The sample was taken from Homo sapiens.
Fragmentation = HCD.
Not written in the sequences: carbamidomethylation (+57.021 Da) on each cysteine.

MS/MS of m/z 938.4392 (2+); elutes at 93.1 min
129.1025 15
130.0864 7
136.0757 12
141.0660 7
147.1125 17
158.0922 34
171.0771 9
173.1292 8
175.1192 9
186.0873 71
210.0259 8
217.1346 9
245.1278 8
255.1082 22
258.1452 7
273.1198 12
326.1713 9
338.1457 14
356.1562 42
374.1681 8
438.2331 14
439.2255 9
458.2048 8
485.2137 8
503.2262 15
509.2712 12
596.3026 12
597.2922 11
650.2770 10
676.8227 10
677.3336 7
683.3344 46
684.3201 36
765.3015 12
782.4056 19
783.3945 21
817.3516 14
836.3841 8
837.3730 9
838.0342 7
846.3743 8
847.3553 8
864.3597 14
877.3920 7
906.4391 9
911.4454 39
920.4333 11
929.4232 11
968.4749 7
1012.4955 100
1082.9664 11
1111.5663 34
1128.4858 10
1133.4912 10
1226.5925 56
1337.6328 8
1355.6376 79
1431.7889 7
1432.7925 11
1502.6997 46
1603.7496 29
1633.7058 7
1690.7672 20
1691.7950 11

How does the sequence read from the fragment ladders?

The uncharged mass of the precursor at m/z 938.4392 (2+) is 1874.864 Da.

y series from the C-terminal end, starting value H2O + H+ (19.018):
y1 147.1125: +128.0947 = K
y3 438.2331: +291.1206 = maybe Q + Y; order not shown
y4 509.2712: +71.0381 = A
y5 596.3026: +87.0314 = S
y6 683.3344: +87.0318 = S
y7 782.4056: +99.0712 = V
y8 911.4454: +129.0398 = perhaps E
y9 1012.4955: +101.0501 = T
y10 1111.5663: +99.0708 = V
y11 1226.5925: +115.0262 = D
y12 1355.6376: +129.0451 = E
y13 1502.6997: +147.0621 = F
y14 1603.7496: +101.0499 = T
y15 1690.7672: +87.0176 = S
Beyond the last y ion, up to the whole peptide (MH+): 185.10 = maybe G + K; order not shown

The b ladder begins at 1.007 (a proton) and is read from the N-terminus:
b2 186.0873: +185.0800 = maybe A + N, or G + Q; order not shown
b3 273.1198: +87.0325 = S
b4 374.1681: +101.0483 = T
b6 650.2770: +276.1089 = maybe E + F; order not shown
b7 765.3015: +115.0245 = D
b8 864.3597: +99.0582 = V

Result: [185.0800 Da]STFEDVT[129.0398 Da]VSSA[291.1206 Da]K, incomplete where a mass is shown.

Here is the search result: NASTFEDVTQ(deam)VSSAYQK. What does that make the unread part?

NA accounts for the 185.0800 gap (calc. 185.080).
Q(deam) accounts for the 129.0398 gap (calc. 129.043).
YQ accounts for the 291.1206 gap (calc. 291.122).
Peptide mass: 1874.853 Da (calculated).

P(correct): 99%
Identified fragments:
147.1125,y1
438.2331,y3
509.2712,y4
596.3026,y5
683.3344,y6
782.4056,y7
911.4454,y8
1012.4955,y9
1111.5663,y10
1226.5925,y11
1355.6376,y12
1502.6997,y13
1603.7496,y14
1690.7672,y15
186.0873,b2
273.1198,b3
374.1681,b4
650.2770,b6
765.3015,b7
864.3597,b8
129.1025,y1-H2O
130.0864,y1-NH3
258.1452,y2-NH3
1337.6328,y12-H2O
837.3730,y15-NH3^2
255.1082,b3-H2O
356.1562,b4-H2O
503.2262,b5-H2O
846.3743,b8-H2O
847.3553,b8-NH3
158.0922,a2
245.1278,a3
929.4232,parent-H2O^2
136.0757,immonium Y